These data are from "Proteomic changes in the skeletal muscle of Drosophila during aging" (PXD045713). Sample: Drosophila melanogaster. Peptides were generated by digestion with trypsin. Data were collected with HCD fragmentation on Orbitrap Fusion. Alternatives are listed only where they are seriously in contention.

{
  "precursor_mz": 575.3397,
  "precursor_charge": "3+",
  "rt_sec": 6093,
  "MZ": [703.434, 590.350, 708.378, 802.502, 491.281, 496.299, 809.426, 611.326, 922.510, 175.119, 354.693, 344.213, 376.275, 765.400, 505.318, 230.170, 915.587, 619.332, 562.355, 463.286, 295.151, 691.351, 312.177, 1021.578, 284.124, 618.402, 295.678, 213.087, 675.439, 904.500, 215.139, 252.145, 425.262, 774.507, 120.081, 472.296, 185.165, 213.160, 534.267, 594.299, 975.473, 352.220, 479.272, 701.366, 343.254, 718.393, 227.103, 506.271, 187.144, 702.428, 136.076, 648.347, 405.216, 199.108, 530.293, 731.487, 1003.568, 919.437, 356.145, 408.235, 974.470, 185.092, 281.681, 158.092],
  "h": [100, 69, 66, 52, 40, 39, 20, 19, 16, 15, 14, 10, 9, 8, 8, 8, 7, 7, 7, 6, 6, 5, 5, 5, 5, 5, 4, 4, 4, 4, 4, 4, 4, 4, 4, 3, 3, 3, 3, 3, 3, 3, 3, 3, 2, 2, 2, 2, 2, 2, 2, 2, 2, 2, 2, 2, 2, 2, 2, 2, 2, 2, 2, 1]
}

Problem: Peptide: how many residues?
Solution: Residue count: 13.

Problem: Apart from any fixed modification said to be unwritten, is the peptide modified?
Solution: Yes; a TMT 6/10/11-plex tag on the N-terminus.

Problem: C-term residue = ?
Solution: R (arginine).

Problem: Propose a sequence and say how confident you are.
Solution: (tmt)-NFVLVLTPDALHR
Match probability: 0.99

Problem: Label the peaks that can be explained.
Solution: 120.081 Imm-F, 158.092 y1-NH3, 175.119 y1, 185.092 internal PD-CO, 185.165 internal VL-CO, 187.144 internal LT-CO, 199.108 internal TP, 213.087 internal PD, 213.160 internal VL, 215.139 internal LT, 230.170 tag ion, 284.124 internal PDA, 295.151 y2-NH3, 312.177 y2, 344.213 b1, 354.693 y6++, 405.216 y7++, 408.235 y3-NH3, 425.262 y3, 463.286 a2, 479.272 y4-NH3, 491.281 b2, 496.299 y4, 534.267 internal PDALH, 562.355 a3, 590.350 b3, 594.299 y5-NH3, 611.326 y5, 675.439 a4, 691.351 y6-NH3, 703.434 b4, 708.378 y6, 774.507 a5, 802.502 b5, 809.426 y7, 904.500 y8-H2O, 915.587 b6, 922.510 y8, 1003.568 y9-H2O, 1021.578 y9

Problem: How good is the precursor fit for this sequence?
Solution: The theoretical value, m/z 575.3401, yields a relative error of -0.6 ppm.

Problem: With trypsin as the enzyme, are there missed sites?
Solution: None.

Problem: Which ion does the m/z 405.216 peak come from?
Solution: The ion observed at m/z 405.216 is y7++. It represents the last 7 residues (TPDALHR), charge 2+.